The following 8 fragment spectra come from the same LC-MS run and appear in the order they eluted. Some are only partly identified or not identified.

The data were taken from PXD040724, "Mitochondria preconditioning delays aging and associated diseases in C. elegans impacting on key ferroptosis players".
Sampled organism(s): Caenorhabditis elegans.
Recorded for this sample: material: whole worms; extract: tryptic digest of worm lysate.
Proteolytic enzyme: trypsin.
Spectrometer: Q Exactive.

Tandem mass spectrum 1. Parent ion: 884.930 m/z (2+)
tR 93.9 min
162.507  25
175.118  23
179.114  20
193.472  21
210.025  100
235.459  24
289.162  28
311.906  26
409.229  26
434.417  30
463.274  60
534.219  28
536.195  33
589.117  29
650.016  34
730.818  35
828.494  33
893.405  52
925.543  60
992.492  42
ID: SGDEFIKVTTTWDNR
Probability: 90%
Close rivals: nothing close
Formula: C77H117N21O27
Fragment annotation: [(175.118, "y1"), (289.162, "y2"), (893.405, "y7"), (536.195, "b5")]

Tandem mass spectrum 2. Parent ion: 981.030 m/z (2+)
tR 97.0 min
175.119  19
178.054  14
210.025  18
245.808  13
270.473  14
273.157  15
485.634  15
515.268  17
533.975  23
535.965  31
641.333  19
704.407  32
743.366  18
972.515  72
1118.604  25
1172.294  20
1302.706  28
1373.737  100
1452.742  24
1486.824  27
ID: NTGTTLAGKDLANPTAFIR
Probability: 90%
Close rivals: nothing close
Formula: C85H141N25O28
Fragment annotation: [(175.119, "y1"), (704.407, "y6"), (1302.706, "y12"), (1373.737, "y13"), (1486.824, "y14"), (641.333, "b7-H2O"), (972.515, "precursor-NH3++")]

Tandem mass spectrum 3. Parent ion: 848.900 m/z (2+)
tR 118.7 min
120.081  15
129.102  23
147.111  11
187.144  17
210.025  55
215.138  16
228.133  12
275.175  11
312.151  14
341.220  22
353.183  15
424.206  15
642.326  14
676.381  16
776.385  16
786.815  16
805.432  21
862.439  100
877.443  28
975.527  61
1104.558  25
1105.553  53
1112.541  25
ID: ITSC(+57.02)MELGETWTLR
Probability: 90%
Close rivals: nothing close
Formula: C72H117N19O24S2
Fragment annotation: [(676.381, "y5"), (805.432, "y6"), (862.439, "y7"), (975.527, "y8"), (1104.558, "y9"), (215.138, "b2"), (187.144, "a2")]

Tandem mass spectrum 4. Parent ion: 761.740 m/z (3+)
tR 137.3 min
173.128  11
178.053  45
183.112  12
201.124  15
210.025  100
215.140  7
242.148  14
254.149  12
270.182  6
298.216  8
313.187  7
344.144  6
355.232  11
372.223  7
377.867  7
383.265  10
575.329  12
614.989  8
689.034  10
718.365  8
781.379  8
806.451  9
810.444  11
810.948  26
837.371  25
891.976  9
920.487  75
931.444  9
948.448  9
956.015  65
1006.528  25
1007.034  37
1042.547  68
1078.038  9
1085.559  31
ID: LSATAGYVYILRPTSDLWTR
Probability: 90%
Close rivals: nothing close
Formula: C105H163N27O30
Fragment annotation: [(575.329, "y4"), (810.444, "y13++"), (891.976, "y14++"), (920.487, "y15++"), (956.015, "y16++"), (1006.528, "y17++"), (1085.559, "y19++"), (201.124, "b2"), (183.112, "b2-H2O"), (254.149, "b3-H2O"), (173.128, "a2"), (1007.034, "y17++ isotope")]

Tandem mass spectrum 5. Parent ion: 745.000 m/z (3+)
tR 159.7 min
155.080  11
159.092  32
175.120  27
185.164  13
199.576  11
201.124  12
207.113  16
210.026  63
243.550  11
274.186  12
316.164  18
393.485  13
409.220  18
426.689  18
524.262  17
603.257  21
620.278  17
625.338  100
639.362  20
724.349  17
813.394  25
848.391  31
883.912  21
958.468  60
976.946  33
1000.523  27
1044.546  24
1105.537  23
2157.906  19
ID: QAAYWYC(+57.02)ANFGFEPFAYK
Probability: 60%
Close rivals: nothing close
Fragment annotation: [(625.338, "y5"), (958.468, "y8"), (1105.537, "y9"), (620.278, "b5"), (603.257, "b5-NH3"), (316.164, "internal PFA"), (159.092, "W immonium")]

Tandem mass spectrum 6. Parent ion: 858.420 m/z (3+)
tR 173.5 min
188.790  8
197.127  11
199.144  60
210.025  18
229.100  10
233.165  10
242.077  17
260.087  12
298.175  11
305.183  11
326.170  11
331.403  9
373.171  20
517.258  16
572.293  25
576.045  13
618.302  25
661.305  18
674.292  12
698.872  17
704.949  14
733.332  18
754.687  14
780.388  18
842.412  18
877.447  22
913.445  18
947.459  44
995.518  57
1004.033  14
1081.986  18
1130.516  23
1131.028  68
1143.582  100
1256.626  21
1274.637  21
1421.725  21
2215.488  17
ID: DSGLPDNSAVLTIM(+15.99)PVTLDTPMNR
Probability: 85%
Close rivals: nothing close
Formula: C108H181N29O39S2
Fragment annotation: [(517.258, "y4"), (618.302, "y5"), (733.332, "y6"), (947.459, "y8"), (1143.582, "y10"), (572.293, "y10++"), (260.087, "b3"), (373.171, "b4"), (242.077, "b3-H2O"), (298.175, "internal PVT"), (326.170, "internal LPD")]

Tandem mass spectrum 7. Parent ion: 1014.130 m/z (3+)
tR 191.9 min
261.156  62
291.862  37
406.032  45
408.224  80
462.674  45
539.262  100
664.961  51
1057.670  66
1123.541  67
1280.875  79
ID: GNIAYQTVYNDLC(+57.02)EEFLENEVMFNK
Probability: 60%
Close rivals: nothing close
Fragment annotation: [(261.156, "y2"), (408.224, "y3"), (539.262, "y4"), (1123.541, "y9")]

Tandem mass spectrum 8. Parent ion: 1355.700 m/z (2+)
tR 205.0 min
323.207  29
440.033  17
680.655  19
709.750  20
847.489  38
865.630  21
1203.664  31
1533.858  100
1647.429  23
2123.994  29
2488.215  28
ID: SGC(+57.02)PGPVFVEFPVDVLYPYELVVK
Probability: 60%
Close rivals: nothing close
Fragment annotation: [(847.489, "y7"), (1533.858, "y13"), (1203.664, "y21++"), (2123.994, "b19")]